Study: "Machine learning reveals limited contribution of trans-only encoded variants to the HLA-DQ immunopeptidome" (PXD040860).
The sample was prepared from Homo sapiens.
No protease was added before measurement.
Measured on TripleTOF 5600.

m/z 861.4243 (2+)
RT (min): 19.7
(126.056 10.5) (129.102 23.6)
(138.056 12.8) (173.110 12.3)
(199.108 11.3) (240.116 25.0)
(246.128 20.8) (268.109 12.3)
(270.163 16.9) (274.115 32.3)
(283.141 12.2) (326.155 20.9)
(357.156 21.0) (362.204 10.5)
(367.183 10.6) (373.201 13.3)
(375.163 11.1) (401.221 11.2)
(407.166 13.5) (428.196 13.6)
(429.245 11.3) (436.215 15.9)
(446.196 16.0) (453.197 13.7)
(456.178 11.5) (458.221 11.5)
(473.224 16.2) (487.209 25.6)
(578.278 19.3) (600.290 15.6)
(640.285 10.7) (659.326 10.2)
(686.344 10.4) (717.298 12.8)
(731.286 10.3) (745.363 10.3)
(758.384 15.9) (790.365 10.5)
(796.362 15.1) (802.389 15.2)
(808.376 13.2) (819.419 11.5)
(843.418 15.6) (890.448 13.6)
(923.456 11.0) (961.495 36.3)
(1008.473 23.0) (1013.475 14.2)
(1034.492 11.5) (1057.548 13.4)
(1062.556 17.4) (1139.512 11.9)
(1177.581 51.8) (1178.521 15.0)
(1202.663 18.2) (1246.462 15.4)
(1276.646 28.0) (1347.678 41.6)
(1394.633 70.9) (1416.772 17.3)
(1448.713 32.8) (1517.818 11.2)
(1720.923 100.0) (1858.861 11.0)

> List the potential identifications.
SWTAVDTAAQISEQKS (99%)

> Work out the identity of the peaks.
y11+: 1177.581
y13+: 1347.678
y9+: 961.495
y14+: 1448.713
b2+: 274.115
y12+: 1276.646
b3-H2O+: 357.156
a2+: 246.128
y5+: 578.278
y10+: 1062.556
b4+: 446.196
y7-NH3+: 802.389
b10-H2O+: 1013.475
y8+: 890.448
b4-H2O+: 428.196
y7+: 819.419
internal QISE: 458.221
b3+: 375.163
y3+: 362.204

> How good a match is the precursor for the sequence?
With a calculated m/z of 861.4207, the error comes to +4.2 ppm.